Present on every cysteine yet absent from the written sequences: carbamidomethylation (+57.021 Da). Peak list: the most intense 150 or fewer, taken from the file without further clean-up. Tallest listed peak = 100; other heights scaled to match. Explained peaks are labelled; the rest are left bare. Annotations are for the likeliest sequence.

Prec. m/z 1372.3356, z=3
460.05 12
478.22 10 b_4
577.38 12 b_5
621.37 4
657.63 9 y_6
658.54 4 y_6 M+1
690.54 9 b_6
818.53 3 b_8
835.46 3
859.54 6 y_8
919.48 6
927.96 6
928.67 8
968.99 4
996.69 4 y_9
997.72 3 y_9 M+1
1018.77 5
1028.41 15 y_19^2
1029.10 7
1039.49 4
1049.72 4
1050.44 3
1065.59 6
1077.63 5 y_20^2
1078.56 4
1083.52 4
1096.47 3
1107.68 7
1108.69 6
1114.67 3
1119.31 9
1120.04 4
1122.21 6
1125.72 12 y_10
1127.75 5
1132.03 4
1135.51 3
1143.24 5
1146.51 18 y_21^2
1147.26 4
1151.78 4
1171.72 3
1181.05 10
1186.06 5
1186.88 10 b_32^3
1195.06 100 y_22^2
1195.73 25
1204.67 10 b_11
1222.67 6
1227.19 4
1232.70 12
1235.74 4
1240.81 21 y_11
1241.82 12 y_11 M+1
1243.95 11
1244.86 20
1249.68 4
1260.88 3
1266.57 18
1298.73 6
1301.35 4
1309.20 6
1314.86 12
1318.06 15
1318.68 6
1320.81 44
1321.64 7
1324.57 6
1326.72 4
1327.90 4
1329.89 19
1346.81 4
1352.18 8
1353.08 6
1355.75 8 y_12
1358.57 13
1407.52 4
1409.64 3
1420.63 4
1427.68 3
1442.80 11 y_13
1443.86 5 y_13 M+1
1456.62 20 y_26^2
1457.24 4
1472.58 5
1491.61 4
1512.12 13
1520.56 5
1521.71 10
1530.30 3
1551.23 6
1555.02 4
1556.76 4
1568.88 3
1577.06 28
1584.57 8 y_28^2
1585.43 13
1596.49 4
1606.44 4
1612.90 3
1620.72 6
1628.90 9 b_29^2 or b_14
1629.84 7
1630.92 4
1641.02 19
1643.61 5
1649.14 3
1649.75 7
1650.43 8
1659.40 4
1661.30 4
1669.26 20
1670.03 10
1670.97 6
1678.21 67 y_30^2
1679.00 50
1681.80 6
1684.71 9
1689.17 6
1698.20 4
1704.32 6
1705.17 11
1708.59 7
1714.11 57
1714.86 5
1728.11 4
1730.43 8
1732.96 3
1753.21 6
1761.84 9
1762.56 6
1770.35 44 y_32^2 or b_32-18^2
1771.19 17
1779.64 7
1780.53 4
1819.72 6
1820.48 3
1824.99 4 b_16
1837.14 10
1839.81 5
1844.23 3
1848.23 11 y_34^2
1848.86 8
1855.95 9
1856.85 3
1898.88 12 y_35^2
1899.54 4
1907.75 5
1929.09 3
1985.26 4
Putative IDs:
* (+43.01)-LYTGVLAGEQEYNFVPHVTVGQNLSDDEHSDVLGQLK: 0.85
Intensity explained: 33% | From protein: Putative phosphoesterase YjcG (yjcG, O31629) | Residues: 99-135 | Observed mass: 4113.985 Da

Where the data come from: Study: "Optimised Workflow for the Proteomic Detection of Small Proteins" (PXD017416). Sample species: Bacillus subtilis subsp. subtilis str. 168. Conditions of this sample: strain: 168 trp+; material: cells; extract: Lys-C digest; method: LTQ Orbitrap Elite, CID. Fragmentation used: CID. Expect fragment mass errors of up to 0.5 m/z.